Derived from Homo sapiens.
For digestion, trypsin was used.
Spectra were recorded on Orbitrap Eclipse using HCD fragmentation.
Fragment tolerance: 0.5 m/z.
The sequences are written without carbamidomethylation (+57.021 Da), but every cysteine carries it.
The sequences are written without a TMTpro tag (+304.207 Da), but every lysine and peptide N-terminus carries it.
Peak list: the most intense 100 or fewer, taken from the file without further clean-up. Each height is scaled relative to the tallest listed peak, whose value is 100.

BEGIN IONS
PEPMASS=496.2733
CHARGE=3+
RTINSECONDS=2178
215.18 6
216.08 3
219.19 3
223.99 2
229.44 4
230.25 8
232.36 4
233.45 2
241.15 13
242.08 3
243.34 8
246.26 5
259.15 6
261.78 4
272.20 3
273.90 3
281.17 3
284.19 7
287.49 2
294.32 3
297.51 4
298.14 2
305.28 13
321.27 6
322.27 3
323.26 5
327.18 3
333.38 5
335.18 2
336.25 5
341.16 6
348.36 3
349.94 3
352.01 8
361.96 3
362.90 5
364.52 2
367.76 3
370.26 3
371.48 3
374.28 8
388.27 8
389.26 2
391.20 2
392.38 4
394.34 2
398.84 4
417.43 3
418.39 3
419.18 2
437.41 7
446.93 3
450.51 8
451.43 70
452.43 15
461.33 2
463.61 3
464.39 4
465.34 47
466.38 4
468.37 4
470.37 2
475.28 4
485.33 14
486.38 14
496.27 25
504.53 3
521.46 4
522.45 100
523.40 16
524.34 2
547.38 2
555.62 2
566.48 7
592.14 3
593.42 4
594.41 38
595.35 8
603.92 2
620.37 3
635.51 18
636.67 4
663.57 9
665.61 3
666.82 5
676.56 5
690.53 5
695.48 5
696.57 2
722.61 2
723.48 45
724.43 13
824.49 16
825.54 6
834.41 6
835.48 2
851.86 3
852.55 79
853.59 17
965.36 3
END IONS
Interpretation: CEEEIAK [strong, 95%]
PTMs: only the fixed ones
Formula: C51[13C]14H109N11[15N]4O21S
Bond coverage: 6 of 6
Taxon: Homo sapiens
Neutral mass: 1485.798 Da
Fragment matches: y1 (451.43), y1 13C (452.43), b1 (465.34), b1 13C (466.38), y2 (522.45), y2 13C (523.40), b2 (594.41), b2 13C (595.35), y3 (635.51), y3 13C (636.67), a3 (695.48), b3 (723.48), b3 13C (724.43), a4 (824.49), b4 (852.55), b4 13C (853.59)